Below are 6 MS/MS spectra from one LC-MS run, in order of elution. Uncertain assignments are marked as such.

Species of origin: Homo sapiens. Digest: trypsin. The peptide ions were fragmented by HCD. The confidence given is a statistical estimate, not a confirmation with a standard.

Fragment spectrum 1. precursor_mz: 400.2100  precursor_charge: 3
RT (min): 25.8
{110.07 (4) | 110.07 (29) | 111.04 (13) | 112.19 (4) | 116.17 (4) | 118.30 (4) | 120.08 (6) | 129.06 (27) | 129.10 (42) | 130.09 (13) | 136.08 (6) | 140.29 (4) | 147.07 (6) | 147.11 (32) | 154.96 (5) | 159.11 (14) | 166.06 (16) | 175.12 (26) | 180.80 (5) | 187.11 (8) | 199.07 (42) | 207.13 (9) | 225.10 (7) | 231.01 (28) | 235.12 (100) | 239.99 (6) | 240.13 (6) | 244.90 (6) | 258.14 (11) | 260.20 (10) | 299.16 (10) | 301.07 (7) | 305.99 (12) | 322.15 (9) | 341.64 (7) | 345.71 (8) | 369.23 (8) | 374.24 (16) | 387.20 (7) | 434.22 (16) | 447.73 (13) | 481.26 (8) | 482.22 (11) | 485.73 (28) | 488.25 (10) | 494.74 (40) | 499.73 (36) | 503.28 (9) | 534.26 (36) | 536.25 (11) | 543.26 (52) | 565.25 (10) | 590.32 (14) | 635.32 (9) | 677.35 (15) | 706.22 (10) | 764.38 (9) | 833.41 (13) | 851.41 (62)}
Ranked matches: {"LPHSSSSENIK": "good"}
Identified fragments:
{110.07 (4) <?> | 110.07 (29) <immonium H> | 111.04 (13) <?> | 112.19 (4) <?> | 116.17 (4) <?> | 118.30 (4) <?> | 120.08 (6) <?> | 129.06 (27) <?> | 129.10 (42) <y1-H2O> | 130.09 (13) <y1-NH3> | 136.08 (6) <?> | 140.29 (4) <?> | 147.07 (6) <?> | 147.11 (32) <y1> | 154.96 (5) <?> | 159.11 (14) <?> | 166.06 (16) <?> | 175.12 (26) <?> | 180.80 (5) <?> | 187.11 (8) <?> | 199.07 (42) <?> | 207.13 (9) <?> | 225.10 (7) <?> | 231.01 (28) <?> | 235.12 (100) <?> | 239.99 (6) <?> | 240.13 (6) <?> | 244.90 (6) <?> | 258.14 (11) <?> | 260.20 (10) <y2> | 299.16 (10) <?> | 301.07 (7) <?> | 305.99 (12) <?> | 322.15 (9) <internal PHS> | 341.64 (7) <?> | 345.71 (8) <?> | 369.23 (8) <?> | 374.24 (16) <y3> | 387.20 (7) <?> | 434.22 (16) <?> | 447.73 (13) <?> | 481.26 (8) <?> | 482.22 (11) <?> | 485.73 (28) <y9-H2O++> | 488.25 (10) <?> | 494.74 (40) <y9++> | 499.73 (36) <?> | 503.28 (9) <y4> | 534.26 (36) <y10-H2O++> | 536.25 (11) <?> | 543.26 (52) <y10++> | 565.25 (10) <?> | 590.32 (14) <y5> | 635.32 (9) <?> | 677.35 (15) <y6> | 706.22 (10) <?> | 764.38 (9) <y7> | 833.41 (13) <y8-H2O> | 851.41 (62) <y8>}

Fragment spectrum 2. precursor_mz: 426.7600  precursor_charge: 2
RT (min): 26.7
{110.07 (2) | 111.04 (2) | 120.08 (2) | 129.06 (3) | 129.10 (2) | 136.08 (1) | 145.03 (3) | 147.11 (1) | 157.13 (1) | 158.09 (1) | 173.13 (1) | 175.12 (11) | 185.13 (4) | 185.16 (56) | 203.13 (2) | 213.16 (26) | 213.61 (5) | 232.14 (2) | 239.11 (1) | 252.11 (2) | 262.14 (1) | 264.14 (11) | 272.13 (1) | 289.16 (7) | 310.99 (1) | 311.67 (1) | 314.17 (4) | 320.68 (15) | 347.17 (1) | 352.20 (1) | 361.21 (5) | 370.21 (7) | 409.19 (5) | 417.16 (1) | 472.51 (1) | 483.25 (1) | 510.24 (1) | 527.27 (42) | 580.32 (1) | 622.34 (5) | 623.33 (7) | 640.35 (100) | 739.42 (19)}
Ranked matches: {"IVLTHNR": "good"}
Identified fragments:
{110.07 (2) <immonium H> | 111.04 (2) <?> | 120.08 (2) <?> | 129.06 (3) <?> | 129.10 (2) <?> | 136.08 (1) <?> | 145.03 (3) <?> | 147.11 (1) <?> | 157.13 (1) <?> | 158.09 (1) <y1-NH3> | 173.13 (1) <?> | 175.12 (11) <y1> | 185.13 (4) <?> | 185.16 (56) <a2> | 203.13 (2) <?> | 213.16 (26) <b2> | 213.61 (5) <?> | 232.14 (2) <?> | 239.11 (1) <internal TH> | 252.11 (2) <internal HN> | 262.14 (1) <?> | 264.14 (11) <y4++> | 272.13 (1) <y2-NH3> | 289.16 (7) <y2> | 310.99 (1) <?> | 311.67 (1) <y5-H2O++> | 314.17 (4) <?> | 320.68 (15) <y5++> | 347.17 (1) <?> | 352.20 (1) <internal LTH> | 361.21 (5) <y6-H2O++> | 370.21 (7) <y6++> | 409.19 (5) <y3-NH3> | 417.16 (1) <?> | 472.51 (1) <?> | 483.25 (1) <?> | 510.24 (1) <y4-NH3> | 527.27 (42) <y4> | 580.32 (1) <?> | 622.34 (5) <y5-H2O> | 623.33 (7) <y5-NH3> | 640.35 (100) <y5> | 739.42 (19) <y6>}

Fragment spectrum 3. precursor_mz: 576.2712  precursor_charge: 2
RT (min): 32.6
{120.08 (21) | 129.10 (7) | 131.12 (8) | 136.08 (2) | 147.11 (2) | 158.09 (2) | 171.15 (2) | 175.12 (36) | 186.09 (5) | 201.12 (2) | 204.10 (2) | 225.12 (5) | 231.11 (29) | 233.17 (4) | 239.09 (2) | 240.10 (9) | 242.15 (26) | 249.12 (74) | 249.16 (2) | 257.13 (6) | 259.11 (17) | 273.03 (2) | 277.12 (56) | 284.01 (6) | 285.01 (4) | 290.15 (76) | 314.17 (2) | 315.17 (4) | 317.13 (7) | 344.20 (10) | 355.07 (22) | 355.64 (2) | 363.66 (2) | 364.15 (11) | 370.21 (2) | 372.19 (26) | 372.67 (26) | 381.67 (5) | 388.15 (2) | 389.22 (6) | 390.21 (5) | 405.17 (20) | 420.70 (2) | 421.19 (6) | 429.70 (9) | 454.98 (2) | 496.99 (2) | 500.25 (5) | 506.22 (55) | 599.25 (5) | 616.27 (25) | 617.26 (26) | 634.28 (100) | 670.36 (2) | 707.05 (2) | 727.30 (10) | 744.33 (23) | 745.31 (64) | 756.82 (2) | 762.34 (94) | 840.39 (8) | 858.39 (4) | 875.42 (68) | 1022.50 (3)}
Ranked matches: {"EFLQQTDDR": "firm"}
Identified fragments:
{120.08 (21) <immonium F> | 129.10 (7) <?> | 131.12 (8) <?> | 136.08 (2) <?> | 147.11 (2) <?> | 158.09 (2) <y1-NH3> | 171.15 (2) <?> | 175.12 (36) <y1> | 186.09 (5) <?> | 201.12 (2) <?> | 204.10 (2) <?> | 225.12 (5) <?> | 231.11 (29) <?> | 233.17 (4) <?> | 239.09 (2) <?> | 240.10 (9) <?> | 242.15 (26) <internal LQ> | 249.12 (74) <a2> | 249.16 (2) <?> | 257.13 (6) <internal QQ> | 259.11 (17) <b2-H2O> | 273.03 (2) <?> | 277.12 (56) <b2> | 284.01 (6) <?> | 285.01 (4) <?> | 290.15 (76) <y2> | 314.17 (2) <?> | 315.17 (4) <?> | 317.13 (7) <?> | 344.20 (10) <?> | 355.07 (22) <?> | 355.64 (2) <?> | 363.66 (2) <?> | 364.15 (11) <?> | 370.21 (2) <internal LQQ> | 372.19 (26) <b3-H2O> | 372.67 (26) <y6-H2O++> | 381.67 (5) <y6++> | 388.15 (2) <y3-NH3> | 389.22 (6) <internal FLQ> | 390.21 (5) <b3> | 405.17 (20) <y3> | 420.70 (2) <?> | 421.19 (6) <?> | 429.70 (9) <y7-NH3++> | 454.98 (2) <?> | 496.99 (2) <?> | 500.25 (5) <b4-H2O> | 506.22 (55) <y4> | 599.25 (5) <?> | 616.27 (25) <y5-H2O> | 617.26 (26) <y5-NH3> | 634.28 (100) <y5> | 670.36 (2) <?> | 707.05 (2) <?> | 727.30 (10) <?> | 744.33 (23) <y6-H2O> | 745.31 (64) <y6-NH3> | 756.82 (2) <?> | 762.34 (94) <y6> | 840.39 (8) <?> | 858.39 (4) <y7-NH3> | 875.42 (68) <y7> | 1022.50 (3) <y8>}

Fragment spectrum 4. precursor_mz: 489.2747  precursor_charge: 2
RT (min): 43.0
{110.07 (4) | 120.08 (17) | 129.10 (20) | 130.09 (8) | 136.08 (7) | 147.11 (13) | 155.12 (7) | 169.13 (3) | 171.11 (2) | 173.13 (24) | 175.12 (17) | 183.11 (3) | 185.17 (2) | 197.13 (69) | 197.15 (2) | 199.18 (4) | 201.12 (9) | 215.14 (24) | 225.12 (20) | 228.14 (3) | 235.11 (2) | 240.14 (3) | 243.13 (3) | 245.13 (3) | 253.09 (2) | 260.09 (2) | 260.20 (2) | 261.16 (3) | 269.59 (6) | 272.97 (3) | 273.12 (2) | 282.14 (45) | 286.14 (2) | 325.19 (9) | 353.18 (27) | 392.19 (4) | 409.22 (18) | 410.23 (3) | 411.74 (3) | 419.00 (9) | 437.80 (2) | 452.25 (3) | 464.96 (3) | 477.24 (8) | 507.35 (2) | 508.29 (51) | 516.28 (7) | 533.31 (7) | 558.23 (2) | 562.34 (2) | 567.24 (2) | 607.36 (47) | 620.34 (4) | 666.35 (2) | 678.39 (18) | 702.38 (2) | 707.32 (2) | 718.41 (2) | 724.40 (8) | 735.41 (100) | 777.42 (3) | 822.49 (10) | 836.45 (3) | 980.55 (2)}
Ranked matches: {"(+42.01)-SLGAVVFSR": "firm"}
Identified fragments:
{110.07 (4) <?> | 120.08 (17) <immonium F> | 129.10 (20) <?> | 130.09 (8) <?> | 136.08 (7) <?> | 147.11 (13) <?> | 155.12 (7) <?> | 169.13 (3) <?> | 171.11 (2) <internal LG> | 173.13 (24) <?> | 175.12 (17) <y1> | 183.11 (3) <?> | 185.17 (2) <?> | 197.13 (69) <?> | 197.15 (2) <?> | 199.18 (4) <?> | 201.12 (9) <?> | 215.14 (24) <a2> | 225.12 (20) <b2-H2O> | 228.14 (3) <internal GAV> | 235.11 (2) <internal FS> | 240.14 (3) <?> | 243.13 (3) <b2> | 245.13 (3) <y2-NH3> | 253.09 (2) <?> | 260.09 (2) <?> | 260.20 (2) <?> | 261.16 (3) <?> | 269.59 (6) <?> | 272.97 (3) <?> | 273.12 (2) <?> | 282.14 (45) <b3-H2O> | 286.14 (2) <?> | 325.19 (9) <?> | 353.18 (27) <b4-H2O> | 392.19 (4) <y3-NH3> | 409.22 (18) <y3> | 410.23 (3) <?> | 411.74 (3) <?> | 419.00 (9) <?> | 437.80 (2) <?> | 452.25 (3) <b5-H2O> | 464.96 (3) <?> | 477.24 (8) <?> | 507.35 (2) <?> | 508.29 (51) <y4> | 516.28 (7) <?> | 533.31 (7) <?> | 558.23 (2) <?> | 562.34 (2) <?> | 567.24 (2) <?> | 607.36 (47) <y5> | 620.34 (4) <?> | 666.35 (2) <?> | 678.39 (18) <y6> | 702.38 (2) <?> | 707.32 (2) <?> | 718.41 (2) <?> | 724.40 (8) <?> | 735.41 (100) <y7> | 777.42 (3) <?> | 822.49 (10) <?> | 836.45 (3) <?> | 980.55 (2) <?>}

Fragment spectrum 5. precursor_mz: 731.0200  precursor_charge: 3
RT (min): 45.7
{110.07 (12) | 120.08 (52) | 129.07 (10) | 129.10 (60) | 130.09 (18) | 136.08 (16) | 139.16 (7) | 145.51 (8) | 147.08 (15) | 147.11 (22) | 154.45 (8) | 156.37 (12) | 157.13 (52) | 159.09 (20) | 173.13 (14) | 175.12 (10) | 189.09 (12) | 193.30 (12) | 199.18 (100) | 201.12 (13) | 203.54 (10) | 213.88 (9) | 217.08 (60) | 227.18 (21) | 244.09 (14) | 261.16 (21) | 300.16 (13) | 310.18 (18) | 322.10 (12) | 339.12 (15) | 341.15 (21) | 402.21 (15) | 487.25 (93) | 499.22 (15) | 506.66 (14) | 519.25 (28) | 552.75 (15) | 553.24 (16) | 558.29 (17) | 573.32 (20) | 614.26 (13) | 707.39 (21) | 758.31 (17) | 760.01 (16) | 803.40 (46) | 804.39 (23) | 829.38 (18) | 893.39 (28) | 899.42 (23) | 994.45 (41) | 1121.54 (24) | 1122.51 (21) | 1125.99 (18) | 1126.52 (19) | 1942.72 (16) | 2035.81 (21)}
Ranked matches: {"SSPGTQDLLGIQTGM(+15.99)MAPENK": "tentative", "SSPGTQDLLGIQTGMM(+15.99)APENK": "tentative"}
Identified fragments, assuming the first:
{110.07 (12) <?> | 120.08 (52) <?> | 129.07 (10) <?> | 129.10 (60) <y1-H2O> | 130.09 (18) <y1-NH3> | 136.08 (16) <?> | 139.16 (7) <?> | 145.51 (8) <?> | 147.08 (15) <a2> | 147.11 (22) <y1> | 154.45 (8) <?> | 156.37 (12) <?> | 157.13 (52) <?> | 159.09 (20) <?> | 173.13 (14) <?> | 175.12 (10) <?> | 189.09 (12) <?> | 193.30 (12) <?> | 199.18 (100) <?> | 201.12 (13) <?> | 203.54 (10) <?> | 213.88 (9) <?> | 217.08 (60) <?> | 227.18 (21) <?> | 244.09 (14) <?> | 261.16 (21) <y2> | 300.16 (13) <?> | 310.18 (18) <?> | 322.10 (12) <?> | 339.12 (15) <?> | 341.15 (21) <internal PEN> | 402.21 (15) <?> | 487.25 (93) <y4> | 499.22 (15) <internal PGTQD> | 506.66 (14) <?> | 519.25 (28) <?> | 552.75 (15) <y10-H2O++> | 553.24 (16) <y10-NH3++> | 558.29 (17) <y5> | 573.32 (20) <?> | 614.26 (13) <?> | 707.39 (21) <?> | 758.31 (17) <?> | 760.01 (16) <?> | 803.40 (46) <?> | 804.39 (23) <?> | 829.38 (18) <?> | 893.39 (28) <y8> | 899.42 (23) <?> | 994.45 (41) <y9> | 1121.54 (24) <?> | 1122.51 (21) <y10> | 1125.99 (18) <?> | 1126.52 (19) <?> | 1942.72 (16) <?> | 2035.81 (21) <?>}

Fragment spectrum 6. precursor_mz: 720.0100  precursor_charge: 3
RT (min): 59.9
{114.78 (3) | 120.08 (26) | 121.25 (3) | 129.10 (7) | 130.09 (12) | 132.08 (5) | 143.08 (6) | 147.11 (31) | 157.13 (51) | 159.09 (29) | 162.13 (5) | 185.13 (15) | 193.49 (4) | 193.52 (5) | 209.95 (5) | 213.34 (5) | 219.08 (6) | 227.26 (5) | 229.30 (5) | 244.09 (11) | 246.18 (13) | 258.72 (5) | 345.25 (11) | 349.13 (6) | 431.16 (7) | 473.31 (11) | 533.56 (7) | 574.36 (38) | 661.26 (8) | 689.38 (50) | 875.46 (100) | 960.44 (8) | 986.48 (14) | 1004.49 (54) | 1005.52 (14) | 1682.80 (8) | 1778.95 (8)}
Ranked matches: {"AIDQASFTTSMEWDTQVVK picked at isotope +1": "good"}
Identified fragments:
{114.78 (3) <?> | 120.08 (26) <immonium F> | 121.25 (3) <?> | 129.10 (7) <y1-H2O> | 130.09 (12) <y1-NH3> | 132.08 (5) <?> | 143.08 (6) <?> | 147.11 (31) <y1> | 157.13 (51) <a2> | 159.09 (29) <immonium W> | 162.13 (5) <?> | 185.13 (15) <b2> | 193.49 (4) <?> | 193.52 (5) <?> | 209.95 (5) <?> | 213.34 (5) <?> | 219.08 (6) <internal SM> | 227.26 (5) <?> | 229.30 (5) <?> | 244.09 (11) <internal DQ> | 246.18 (13) <y2> | 258.72 (5) <?> | 345.25 (11) <y3> | 349.13 (6) <?> | 431.16 (7) <internal EWD> | 473.31 (11) <y4> | 533.56 (7) <?> | 574.36 (38) <y5> | 661.26 (8) <?> | 689.38 (50) <y6> | 875.46 (100) <y7> | 960.44 (8) <?> | 986.48 (14) <y8-H2O> | 1004.49 (54) <y8> | 1005.52 (14) <?> | 1682.80 (8) <?> | 1778.95 (8) <?>}